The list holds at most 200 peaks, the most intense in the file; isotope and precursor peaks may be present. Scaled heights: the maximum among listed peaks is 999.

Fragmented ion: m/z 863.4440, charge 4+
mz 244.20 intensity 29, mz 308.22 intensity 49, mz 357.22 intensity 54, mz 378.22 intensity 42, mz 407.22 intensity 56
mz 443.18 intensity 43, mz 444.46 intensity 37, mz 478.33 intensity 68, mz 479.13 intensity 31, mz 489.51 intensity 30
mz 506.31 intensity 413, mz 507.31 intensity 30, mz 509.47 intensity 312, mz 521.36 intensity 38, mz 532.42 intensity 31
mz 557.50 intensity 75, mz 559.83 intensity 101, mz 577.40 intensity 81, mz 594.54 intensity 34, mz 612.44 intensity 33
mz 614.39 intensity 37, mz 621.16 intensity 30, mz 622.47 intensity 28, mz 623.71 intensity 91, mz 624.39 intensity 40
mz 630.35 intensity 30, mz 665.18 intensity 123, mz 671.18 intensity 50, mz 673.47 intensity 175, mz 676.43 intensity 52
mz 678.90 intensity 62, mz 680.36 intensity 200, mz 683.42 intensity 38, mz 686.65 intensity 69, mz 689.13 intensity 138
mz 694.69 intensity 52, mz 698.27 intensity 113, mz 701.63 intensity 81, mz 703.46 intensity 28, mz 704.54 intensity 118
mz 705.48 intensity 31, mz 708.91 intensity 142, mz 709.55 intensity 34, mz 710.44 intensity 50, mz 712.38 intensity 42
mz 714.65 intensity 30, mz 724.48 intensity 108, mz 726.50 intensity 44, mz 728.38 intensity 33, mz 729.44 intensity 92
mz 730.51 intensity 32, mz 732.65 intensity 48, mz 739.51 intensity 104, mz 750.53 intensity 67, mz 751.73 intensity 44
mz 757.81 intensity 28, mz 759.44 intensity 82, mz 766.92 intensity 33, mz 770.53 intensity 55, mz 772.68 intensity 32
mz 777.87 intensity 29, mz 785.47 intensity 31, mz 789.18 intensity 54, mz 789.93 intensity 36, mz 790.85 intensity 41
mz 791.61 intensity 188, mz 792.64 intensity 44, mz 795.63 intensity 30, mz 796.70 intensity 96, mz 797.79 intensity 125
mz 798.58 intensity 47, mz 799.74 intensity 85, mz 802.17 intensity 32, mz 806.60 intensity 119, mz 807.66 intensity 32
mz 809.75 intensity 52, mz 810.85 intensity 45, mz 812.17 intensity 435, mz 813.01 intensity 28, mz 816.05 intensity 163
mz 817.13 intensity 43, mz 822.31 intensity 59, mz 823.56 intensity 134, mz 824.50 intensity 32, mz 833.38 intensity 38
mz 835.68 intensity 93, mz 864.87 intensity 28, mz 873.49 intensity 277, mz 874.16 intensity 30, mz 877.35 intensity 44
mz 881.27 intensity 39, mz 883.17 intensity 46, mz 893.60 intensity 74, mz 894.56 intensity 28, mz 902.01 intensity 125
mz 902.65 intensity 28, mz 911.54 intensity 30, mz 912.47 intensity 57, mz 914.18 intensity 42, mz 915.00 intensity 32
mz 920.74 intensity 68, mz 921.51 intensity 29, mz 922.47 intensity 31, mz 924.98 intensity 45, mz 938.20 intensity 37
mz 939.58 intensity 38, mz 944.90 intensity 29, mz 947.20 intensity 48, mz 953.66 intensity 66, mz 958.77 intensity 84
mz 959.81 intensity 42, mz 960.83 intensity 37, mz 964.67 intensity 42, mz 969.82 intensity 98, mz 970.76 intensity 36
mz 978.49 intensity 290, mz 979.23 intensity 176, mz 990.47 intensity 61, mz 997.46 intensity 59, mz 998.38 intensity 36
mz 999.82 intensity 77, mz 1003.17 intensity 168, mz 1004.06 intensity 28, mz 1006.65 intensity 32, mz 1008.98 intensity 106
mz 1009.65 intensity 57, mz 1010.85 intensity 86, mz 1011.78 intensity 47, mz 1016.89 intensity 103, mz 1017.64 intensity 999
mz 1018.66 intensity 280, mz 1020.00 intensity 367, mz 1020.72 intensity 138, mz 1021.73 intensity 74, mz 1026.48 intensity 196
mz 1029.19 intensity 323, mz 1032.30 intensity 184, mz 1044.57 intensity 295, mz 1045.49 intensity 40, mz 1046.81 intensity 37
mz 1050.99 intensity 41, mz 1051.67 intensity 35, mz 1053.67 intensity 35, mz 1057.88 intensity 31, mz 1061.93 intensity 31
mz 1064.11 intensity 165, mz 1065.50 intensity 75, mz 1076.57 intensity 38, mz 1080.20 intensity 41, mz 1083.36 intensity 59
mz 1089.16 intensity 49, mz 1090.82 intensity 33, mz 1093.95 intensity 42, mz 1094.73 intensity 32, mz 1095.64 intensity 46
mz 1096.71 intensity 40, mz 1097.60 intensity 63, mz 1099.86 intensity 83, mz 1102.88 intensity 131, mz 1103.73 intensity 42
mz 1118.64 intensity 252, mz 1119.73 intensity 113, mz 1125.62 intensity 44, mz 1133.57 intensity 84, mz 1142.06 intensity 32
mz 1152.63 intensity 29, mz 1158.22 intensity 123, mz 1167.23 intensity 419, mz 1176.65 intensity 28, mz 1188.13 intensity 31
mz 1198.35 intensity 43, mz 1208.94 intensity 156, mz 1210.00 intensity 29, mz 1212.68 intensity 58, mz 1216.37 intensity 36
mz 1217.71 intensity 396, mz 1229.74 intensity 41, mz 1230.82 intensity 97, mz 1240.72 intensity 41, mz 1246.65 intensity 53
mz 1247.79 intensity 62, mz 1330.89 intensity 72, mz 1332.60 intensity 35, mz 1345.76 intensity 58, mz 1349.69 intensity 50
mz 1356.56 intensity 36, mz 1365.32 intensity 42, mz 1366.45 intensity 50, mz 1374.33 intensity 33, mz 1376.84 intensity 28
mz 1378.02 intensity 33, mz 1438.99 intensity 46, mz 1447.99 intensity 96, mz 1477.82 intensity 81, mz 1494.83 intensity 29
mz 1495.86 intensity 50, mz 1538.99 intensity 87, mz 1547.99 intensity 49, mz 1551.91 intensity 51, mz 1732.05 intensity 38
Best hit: IHGVVAFKC[+47.9847]ENVATLDPITFETPESFISLPK (confidence 0.80)
Peak labels: y2 = 244.20, y3 = 357.22, y5 = 557.50, y6 = 704.54, y7 = 791.61, y9 = 1017.64, y9^2 = 509.47, y10 = 1118.64, y10^2 = 559.83, y11 = 1247.79, b3 = 308.22, b4 = 407.22, b5 = 506.31, b6 = 577.40, b7 = 724.48, b11 = 1246.65, b12 = 1345.76, b12^2 = 673.47, b13^2 = 708.91, b14^2 = 759.44, b15^2 = 816.05, b16^2 = 873.49, b18^2 = 978.49, b19^2 = 1029.19, b21^2 = 1167.23, b22^2 = 1217.71, b22^3 = 812.17, b26^2 = 1447.99, b28^3 = 1032.30, y13-H2O = 1477.82, y16-H2O^2 = 902.01, y19-H2O^2 = 1044.57, b19-H2O^2 = 1020.00, b21-H2O^2 = 1158.22, b28-H2O^2 = 1538.99, y17-H2O^2 or y25^3 = 958.77, b5 isotope = 507.31, y6 isotope = 705.48, y7 isotope = 792.64, y9 isotope = 1018.66, y10 isotope = 1119.73

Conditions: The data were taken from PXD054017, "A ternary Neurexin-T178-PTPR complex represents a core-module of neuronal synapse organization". The study's record names Mus musculus and Rattus norvegicus. Sample details: material: brain membrane fraction; treatment: affinity purification with anti-NRX1-3; method: Orbitrap Elite, CID top10. The enzyme used for digestion was trypsin. Fragmentation = CID. Low-resolution MS/MS; allow 0.5 m/z on fragment masses.